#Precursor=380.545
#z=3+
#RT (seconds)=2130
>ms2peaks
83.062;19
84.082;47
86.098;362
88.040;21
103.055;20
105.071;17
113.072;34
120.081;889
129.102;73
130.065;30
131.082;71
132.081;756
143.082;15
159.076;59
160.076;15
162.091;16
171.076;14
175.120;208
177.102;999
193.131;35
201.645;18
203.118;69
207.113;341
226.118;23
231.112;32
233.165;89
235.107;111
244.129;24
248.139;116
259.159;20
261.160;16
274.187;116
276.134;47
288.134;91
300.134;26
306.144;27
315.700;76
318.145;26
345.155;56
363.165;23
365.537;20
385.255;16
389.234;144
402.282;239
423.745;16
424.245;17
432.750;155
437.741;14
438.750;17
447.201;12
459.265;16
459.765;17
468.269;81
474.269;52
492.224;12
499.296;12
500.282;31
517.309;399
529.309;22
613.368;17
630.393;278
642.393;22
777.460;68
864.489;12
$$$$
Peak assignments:
mz,ion
175.120,y1
274.187,y2
402.282,y3
201.645,y3++
517.309,y4
259.159,y4++
630.393,y5
315.700,y5++
777.460,y6
389.234,y6++
864.489,y7
432.750,y7++
468.269,y8++
276.134,b2
363.165,b3
385.255,y3-NH3
193.131,y3-NH3++
499.296,y4-H2O
500.282,y4-NH3
613.368,y5-NH3
423.745,y7-H2O++
459.265,y8-H2O++
345.155,b3-H2O
492.224,b4-H2O
177.102,a1
248.139,a2
131.082,int AS-CO
159.076,int AS
207.113,int SF-CO
233.165,int FI-CO
235.107,int SF
244.129,int DK
261.160,int FI
288.134,int ASF-H2O
306.144,int ASF
84.082,Imm-K-NH3
86.098,Imm-L/I
88.040,Imm-D
120.081,Imm-F
424.245,y7-H2O++ 13C
459.765,y8-H2O++ 13C
Proposed peptide: [+57.0215]-FASFIDKVR
Match confidence: 90%
Modified residues: carbamidomethylation on the N-terminus; Theoretical neutral mass: 1138.6135 Da; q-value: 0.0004; Measured neutral mass: 1138.613 Da; Residues whose order the peaks leave open: none

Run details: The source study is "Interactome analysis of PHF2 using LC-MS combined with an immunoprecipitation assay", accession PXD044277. The sample derives from Homo sapiens. Recorded for this sample: strain: HepG2; material: cells; genotype: overexpression of Flag/SBP-tagged PHF2; extract: anti-Flag affinity pull-down; treatment: bait: Flag/SBP-PHF2. Protease for the digest: trypsin. Peptides were fragmented with HCD and the spectra were recorded on Q Exactive.